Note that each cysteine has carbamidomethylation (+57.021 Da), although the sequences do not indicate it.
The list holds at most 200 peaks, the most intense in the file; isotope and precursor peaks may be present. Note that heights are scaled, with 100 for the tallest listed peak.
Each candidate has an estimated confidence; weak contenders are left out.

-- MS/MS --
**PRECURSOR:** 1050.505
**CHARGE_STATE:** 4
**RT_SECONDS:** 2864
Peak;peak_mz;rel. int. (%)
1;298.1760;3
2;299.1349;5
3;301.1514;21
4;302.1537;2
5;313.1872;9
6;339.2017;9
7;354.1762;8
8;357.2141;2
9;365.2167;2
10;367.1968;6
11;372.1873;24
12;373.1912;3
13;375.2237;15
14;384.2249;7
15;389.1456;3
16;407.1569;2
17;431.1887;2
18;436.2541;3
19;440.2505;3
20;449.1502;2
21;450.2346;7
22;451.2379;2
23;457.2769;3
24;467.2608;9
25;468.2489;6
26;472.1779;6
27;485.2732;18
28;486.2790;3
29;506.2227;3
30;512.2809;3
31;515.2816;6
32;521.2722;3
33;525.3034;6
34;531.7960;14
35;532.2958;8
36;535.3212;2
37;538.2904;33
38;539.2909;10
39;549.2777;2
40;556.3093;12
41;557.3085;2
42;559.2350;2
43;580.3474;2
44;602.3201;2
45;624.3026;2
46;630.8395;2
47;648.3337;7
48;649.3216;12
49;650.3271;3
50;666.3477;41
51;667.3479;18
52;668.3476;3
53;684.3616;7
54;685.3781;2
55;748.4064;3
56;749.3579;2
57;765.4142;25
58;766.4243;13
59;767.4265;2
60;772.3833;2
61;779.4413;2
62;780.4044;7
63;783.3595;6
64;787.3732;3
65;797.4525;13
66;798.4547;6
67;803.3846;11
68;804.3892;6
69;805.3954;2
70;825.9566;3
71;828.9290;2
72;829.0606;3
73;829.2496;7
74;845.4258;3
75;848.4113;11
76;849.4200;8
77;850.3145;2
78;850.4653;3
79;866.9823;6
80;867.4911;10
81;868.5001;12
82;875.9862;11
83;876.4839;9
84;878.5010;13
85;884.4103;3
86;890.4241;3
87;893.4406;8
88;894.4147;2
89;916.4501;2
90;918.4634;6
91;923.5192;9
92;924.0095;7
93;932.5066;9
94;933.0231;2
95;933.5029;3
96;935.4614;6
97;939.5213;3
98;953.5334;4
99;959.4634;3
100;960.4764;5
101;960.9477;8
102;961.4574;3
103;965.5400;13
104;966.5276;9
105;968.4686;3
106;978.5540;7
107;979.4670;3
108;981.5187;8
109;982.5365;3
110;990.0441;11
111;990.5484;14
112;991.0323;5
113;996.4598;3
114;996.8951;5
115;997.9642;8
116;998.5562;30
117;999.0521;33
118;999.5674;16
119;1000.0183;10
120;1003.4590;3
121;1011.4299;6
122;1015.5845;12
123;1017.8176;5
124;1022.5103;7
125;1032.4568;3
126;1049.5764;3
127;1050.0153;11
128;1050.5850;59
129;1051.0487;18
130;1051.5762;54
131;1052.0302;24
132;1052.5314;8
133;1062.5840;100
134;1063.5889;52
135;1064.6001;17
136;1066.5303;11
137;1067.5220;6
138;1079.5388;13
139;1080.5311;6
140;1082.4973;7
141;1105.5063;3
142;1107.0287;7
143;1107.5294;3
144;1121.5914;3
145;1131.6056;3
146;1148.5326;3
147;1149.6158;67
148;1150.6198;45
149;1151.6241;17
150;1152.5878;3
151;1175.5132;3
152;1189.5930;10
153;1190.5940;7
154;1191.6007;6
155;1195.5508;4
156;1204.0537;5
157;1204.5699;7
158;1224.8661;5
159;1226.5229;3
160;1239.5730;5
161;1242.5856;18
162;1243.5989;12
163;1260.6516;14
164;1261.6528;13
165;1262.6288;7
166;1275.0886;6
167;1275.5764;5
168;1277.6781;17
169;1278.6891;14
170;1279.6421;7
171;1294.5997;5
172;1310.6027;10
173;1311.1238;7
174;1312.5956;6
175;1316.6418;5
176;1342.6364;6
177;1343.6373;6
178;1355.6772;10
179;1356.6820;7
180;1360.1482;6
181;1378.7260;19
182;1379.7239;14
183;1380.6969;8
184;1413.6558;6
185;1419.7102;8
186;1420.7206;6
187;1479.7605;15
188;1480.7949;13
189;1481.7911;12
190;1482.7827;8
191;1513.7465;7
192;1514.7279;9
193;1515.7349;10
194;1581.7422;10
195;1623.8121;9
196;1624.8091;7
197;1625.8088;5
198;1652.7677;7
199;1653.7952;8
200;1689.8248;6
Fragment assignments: 375.2237 = y3 +DLK, 538.2904 = y4 +Y, 666.3477 = y5 +Q, 765.4142 = y6 +V, 878.5010 = y7 +L, 965.5400 = y8 +S, 1062.5840 = y9 +P, 531.7960 = y9^2, 1149.6158 = y10 +S, 1277.6781 = y11 +Q, 1378.7260 = y12 +T, 1479.7605 = y13 +T, 1623.8121 = y15 +GS, 1275.0886 = y23^2, 301.1514 = b3 +TAQ, 372.1873 = b4 +A, 485.2732 = b5 +L, 556.3093 = b6 +A, 684.3616 = b7 +Q, 797.4525 = b8 +L, 868.5001 = b9 +A, 939.5213 = b10 +A, 357.2141 = y3-18, 648.3337 = y5-18, 649.3216 = y5-17, 1131.6056 = y10-18, 1260.6516 = y11-17, 354.1762 = b4-18, 467.2608 = b5-18, 468.2489 = b5-17, 779.4413 = b8-18, 968.4686 = b20-18^2, 457.2769 = a5, 298.1760 = int PSL, 313.1872 = int QAL, 384.2249 = int AQAL, 389.1456 = int SWD, 407.1569 = int QYD, 449.1502 = int WDM[Oxidation], 506.2227 = int VQYD, 525.3034 = int PSLVQ, 302.1537 = b3 iso1, 373.1912 = b4 iso1, 486.2790 = b5 iso1, 532.2958 = y9^2 iso1, 539.2909 = y4 iso1, 557.3085 = b6 iso1, 650.3271 = y5-17 iso1, 667.3479 = y5 iso1, 668.3476 = y5 iso2, 766.4243 = y6 iso1, 767.4265 = y6 iso2, 798.4547 = b8 iso1, 1063.5889 = y9 iso1, 1064.6001 = y9 iso2, 1150.6198 = y10 iso1, 1151.6241 = y10 iso2, 1261.6528 = y11-17 iso1, 1278.6891 = y11 iso1, 1379.7239 = y12 iso1, 1624.8091 = y15 iso1, 1625.8088 = y15 iso2
Peptide: TAQALAQLAAQHSQSGSTTTSSWDM[Oxidation]GSTTQSPSLVQYDLK 98%
Mods: oxidation on M25 | Formula: C176H280N50O67S | Share of listed intensity explained: 46% | Bonds covered: 21 of 39 | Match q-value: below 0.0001

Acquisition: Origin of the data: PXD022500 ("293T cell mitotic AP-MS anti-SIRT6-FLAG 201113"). The sample was prepared from Homo sapiens. Recorded for this sample: strain: HEK293T; material: cells; treatment: paclitaxel (mitotic arrest); time: mitosis; medium: DMEM with 10% fetal bovine serum; extract: anti-FLAG immunoprecipitation, in-gel digest. Enzyme: trypsin. Spectra were acquired by HCD fragmentation; the instrument was Q Exactive HF.